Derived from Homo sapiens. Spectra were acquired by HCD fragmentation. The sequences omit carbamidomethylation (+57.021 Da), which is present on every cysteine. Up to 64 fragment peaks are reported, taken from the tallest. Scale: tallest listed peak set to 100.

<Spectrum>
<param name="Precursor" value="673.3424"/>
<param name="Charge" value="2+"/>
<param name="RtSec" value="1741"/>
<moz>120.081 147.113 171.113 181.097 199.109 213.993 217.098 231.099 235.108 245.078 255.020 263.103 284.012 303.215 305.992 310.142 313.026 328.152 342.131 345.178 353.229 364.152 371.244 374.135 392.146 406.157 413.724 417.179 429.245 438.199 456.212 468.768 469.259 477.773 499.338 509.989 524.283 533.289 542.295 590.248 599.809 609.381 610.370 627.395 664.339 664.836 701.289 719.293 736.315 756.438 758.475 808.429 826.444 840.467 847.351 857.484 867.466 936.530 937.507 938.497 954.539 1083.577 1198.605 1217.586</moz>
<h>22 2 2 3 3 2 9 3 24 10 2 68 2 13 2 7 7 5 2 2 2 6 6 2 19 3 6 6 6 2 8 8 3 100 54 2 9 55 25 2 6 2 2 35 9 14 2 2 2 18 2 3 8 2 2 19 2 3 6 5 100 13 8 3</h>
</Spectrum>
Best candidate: FDEPTEQPVRK (0.99)
Modifications: none | Theoretical neutral mass: 1344.6674 Da | Precursor error: +2.1 ppm | Taxon: Homo sapiens | Order not shown by the fragments: P8-V9
Identified fragments:
y8: 954.539
y8(2+): 477.773
b2: 263.103
y9-H2O(2+): 533.289
y4: 499.338
y5: 627.395
y9(2+): 542.295
a2: 235.108
imm F: 120.081
y7: 857.484
b3: 392.146
y6: 756.438
precursor-NH3(2+): 664.836
y2: 303.215
y9: 1083.577
internal DE: 245.078
precursor-H2O(2+): 664.339
y8-H2O(2+): 468.768
internal PTEQ: 456.212
y10: 1198.605
internal EPT-H2O: 310.142
y7(2+): 429.245
y8-NH3: 937.507
y10(2+): 599.809
a3: 364.152
internal EPT: 328.152
internal PT: 199.109
y8-H2O: 936.530
y8-NH3(2+): 469.259
internal TE: 231.099
internal PT-H2O: 181.097
b7: 847.351
y1: 147.113
b6: 719.293
internal PVR: 353.229
y7-NH3: 840.467
y5-NH3: 610.370
b3-H2O: 374.135
internal PT-CO: 171.113
b5: 590.248
internal DEP: 342.131